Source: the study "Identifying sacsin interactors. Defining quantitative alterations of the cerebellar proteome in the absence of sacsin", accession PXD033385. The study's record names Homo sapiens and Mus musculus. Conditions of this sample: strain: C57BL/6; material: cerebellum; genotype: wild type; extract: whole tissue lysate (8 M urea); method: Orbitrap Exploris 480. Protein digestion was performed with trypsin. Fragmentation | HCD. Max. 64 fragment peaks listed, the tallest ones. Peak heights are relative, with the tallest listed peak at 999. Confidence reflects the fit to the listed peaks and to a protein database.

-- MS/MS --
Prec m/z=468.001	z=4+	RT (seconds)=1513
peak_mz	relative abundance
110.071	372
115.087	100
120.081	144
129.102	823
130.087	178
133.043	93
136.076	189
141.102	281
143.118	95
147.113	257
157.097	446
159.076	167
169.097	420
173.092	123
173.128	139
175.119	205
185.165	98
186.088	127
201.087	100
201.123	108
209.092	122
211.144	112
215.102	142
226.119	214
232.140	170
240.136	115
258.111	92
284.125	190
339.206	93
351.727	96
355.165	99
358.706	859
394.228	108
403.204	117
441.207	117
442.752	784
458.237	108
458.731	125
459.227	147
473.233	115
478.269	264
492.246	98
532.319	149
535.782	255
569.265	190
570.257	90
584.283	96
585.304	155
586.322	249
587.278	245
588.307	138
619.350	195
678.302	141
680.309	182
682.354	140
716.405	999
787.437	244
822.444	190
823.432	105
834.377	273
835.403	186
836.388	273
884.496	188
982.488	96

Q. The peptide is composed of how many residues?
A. 20 amino acid residues.

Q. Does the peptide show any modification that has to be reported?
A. No, there is none to report.

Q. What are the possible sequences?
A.
1. QTAASAGLVDAPAPSAASRK (prob. 99%)

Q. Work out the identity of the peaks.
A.
mz,ion
716.405,y7
358.706,y7++
129.102,y1-H2O
442.752,y9++
169.097,int. AP
141.102,int. AP-CO
478.269,y10++
147.113,y1
535.782,y11++
587.278,b7
787.437,y8
619.350,y6
569.265,b7-H2O
284.125,b3-NH3
884.496,y9
130.087,y1-NH3
159.076,int. AS
532.319,y5
215.102,int. VD
682.354,b8-H2O
173.092,int. TA
441.207,b5-H2O
240.136,int. APA
394.228,y8++
355.165,b4-NH3
570.257,b7-NH3